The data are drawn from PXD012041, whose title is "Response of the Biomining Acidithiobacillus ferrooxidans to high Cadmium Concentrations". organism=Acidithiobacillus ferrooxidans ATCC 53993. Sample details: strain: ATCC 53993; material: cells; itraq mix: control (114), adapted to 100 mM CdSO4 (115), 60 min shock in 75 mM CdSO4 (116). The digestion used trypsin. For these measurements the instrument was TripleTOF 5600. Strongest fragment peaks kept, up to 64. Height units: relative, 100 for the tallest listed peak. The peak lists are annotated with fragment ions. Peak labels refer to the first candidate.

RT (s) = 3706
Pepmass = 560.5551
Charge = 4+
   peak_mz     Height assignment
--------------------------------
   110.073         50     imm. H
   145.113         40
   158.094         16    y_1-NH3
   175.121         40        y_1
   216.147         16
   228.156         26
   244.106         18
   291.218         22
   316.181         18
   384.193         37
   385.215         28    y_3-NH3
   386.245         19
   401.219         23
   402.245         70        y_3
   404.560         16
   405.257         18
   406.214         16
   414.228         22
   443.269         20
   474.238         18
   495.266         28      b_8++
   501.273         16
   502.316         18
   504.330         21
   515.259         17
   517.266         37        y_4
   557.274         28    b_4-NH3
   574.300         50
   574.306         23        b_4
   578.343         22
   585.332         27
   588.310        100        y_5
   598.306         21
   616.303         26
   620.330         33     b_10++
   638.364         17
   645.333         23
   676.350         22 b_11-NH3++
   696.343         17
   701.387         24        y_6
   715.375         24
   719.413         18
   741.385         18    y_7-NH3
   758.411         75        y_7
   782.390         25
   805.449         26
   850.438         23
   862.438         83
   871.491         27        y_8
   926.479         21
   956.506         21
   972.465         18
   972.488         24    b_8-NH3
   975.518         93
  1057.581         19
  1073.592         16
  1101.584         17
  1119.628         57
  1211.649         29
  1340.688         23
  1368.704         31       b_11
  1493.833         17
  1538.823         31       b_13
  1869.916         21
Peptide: (itraq4)-RGTDTTGRLHELGIADQVR (confidence 99%)
Modifications: an iTRAQ 4-plex tag on the N-terminus
Calculated mass: 2238.1951 Da
Mass error: -1.7 ppm
Intensity explained: 38%
Bonds covered: 10 of 18
Protein: GDP-mannose 4,6-dehydratase (gmd, A0A2W1KM14)
Location: 36-54
Residues the ladder does not order: R1-D4, T5-R8, L9-H10, Q17-V18